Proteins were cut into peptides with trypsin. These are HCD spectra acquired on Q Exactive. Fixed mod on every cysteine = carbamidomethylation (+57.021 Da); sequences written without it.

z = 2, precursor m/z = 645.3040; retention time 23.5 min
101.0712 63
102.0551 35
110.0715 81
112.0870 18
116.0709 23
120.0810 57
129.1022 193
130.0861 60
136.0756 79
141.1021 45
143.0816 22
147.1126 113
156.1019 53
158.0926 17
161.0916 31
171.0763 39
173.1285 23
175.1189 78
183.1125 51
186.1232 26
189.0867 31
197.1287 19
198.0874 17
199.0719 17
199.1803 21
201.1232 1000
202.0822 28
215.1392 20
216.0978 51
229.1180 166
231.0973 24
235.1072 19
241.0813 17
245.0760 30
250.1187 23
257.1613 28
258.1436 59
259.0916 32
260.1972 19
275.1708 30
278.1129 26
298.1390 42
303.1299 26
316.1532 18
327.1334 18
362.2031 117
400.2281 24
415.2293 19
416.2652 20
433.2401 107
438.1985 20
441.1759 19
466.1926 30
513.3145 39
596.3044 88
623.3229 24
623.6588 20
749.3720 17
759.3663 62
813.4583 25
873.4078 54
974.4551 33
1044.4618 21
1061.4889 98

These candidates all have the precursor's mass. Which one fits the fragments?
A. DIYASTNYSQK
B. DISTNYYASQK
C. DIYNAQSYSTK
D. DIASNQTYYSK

B.

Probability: 99%
Identified fragments: [(101.0712, "imm. Q"), (129.1022, "y1-18"), (130.0861, "y1-17"), (136.0756, "imm. Y"), (147.1126, "y1"), (161.0916, "internal ST-28"), (171.0763, "internal ST-18"), (189.0867, "internal ST"), (198.0874, "internal TN-18"), (201.1232, "a2"), (216.0978, "internal TN"), (229.1180, "b2"), (235.1072, "internal YA"), (250.1187, "internal NY-28"), (257.1613, "y2-18"), (258.1436, "y2-17"), (275.1708, "y2"), (278.1129, "internal NY"), (298.1390, "b3-18"), (303.1299, "internal STN"), (316.1532, "b3"), (327.1334, "internal YY"), (362.2031, "y3"), (415.2293, "y4-18"), (433.2401, "y4"), (441.1759, "internal NYY"), (466.1926, "internal STNY"), (596.3044, "y5"), (759.3663, "y6"), (873.4078, "y7"), (974.4551, "y8"), (1044.4618, "y9-17"), (1061.4889, "y9")]